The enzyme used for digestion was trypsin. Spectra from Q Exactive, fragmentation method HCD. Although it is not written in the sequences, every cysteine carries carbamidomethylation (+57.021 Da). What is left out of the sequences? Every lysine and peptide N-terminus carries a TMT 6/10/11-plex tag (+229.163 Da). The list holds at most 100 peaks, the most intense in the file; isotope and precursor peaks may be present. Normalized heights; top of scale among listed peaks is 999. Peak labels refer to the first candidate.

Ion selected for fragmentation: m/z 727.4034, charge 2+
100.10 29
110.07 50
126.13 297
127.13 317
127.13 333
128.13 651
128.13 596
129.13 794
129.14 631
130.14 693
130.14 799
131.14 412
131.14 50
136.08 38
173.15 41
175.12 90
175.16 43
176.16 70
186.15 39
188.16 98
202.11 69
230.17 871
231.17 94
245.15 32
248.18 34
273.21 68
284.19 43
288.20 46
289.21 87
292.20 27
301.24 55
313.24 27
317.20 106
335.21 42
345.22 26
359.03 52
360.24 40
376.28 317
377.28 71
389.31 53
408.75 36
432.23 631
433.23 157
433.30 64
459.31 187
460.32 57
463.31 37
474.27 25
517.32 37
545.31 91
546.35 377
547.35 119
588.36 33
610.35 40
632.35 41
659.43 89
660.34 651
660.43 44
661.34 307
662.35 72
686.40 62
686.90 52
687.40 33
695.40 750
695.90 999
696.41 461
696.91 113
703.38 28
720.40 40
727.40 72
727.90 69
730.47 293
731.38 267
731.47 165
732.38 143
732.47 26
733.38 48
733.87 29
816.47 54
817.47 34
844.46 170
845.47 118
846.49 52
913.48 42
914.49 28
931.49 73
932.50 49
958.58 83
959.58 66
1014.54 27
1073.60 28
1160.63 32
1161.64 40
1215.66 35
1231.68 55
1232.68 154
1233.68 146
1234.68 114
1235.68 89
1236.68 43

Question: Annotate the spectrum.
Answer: 376.28 y1 +K, 610.35 y3 +SM(ox), 317.20 b1 +S, 432.23 b2 +D, 545.31 b3 +L, 660.34 b4 +D, 731.38 b5 +A, 844.46 b6 +I, 931.49 b7 +S, 459.31 y2-CH4SO, 546.35 y3-CH4SO, 659.43 y4-CH4SO, 730.47 y5-CH4SO, 958.58 y7-CH4SO, 1073.60 y8-CH4SO, 913.48 b7-H2O, 1014.54 b8-CH4SO, 289.21 a1, 517.32 a3, 632.35 a4, 703.38 a5, 816.47 a6, 695.40 p-CH4SO^2+, 727.40 p^2+, 230.17 cleaved tag, 126.13 reporter ion, 127.13 reporter ion, 127.13 reporter ion, 128.13 reporter ion, 128.13 reporter ion, 129.13 reporter ion, 129.14 reporter ion, 130.14 reporter ion, 130.14 reporter ion, 131.14 reporter ion, 131.14 reporter ion, 231.17 cleaved tag isotope, 377.28 y1 isotope, 433.23 b2 isotope, 460.32 y2-CH4SO isotope, 547.35 y3-CH4SO isotope, 660.43 y4-CH4SO isotope, 661.34 b4 isotope, 662.35 b4 2nd isotope, 695.90 p-CH4SO^2+ isotope, 696.41 p-CH4SO^2+ 2nd isotope, 696.91 p-CH4SO^2+ 3rd isotope, 727.90 p^2+ isotope, 731.47 y5-CH4SO isotope, 732.38 b5 isotope, 732.47 y5-CH4SO 2nd isotope, 733.38 b5 2nd isotope, 817.47 a6 isotope, 845.47 b6 isotope, 914.49 b7-H2O isotope, 932.50 b7 isotope, 959.58 y7-CH4SO isotope

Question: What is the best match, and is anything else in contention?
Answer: SDLDAISM(ox)K
Estimated confidence: firm, 99%

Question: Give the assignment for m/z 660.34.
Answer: Peak at m/z 660.34, assigned b4: the first 4 residues (SDLD), charge 1+.

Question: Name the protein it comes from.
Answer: Microtubule-actin cross-linking factor 1, isoforms 1/2/3/4 (Macf1, Q9QXZ0), residues 1106 to 1114.

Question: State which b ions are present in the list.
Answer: b1, b2, b3, b4, b5, b6 and b7.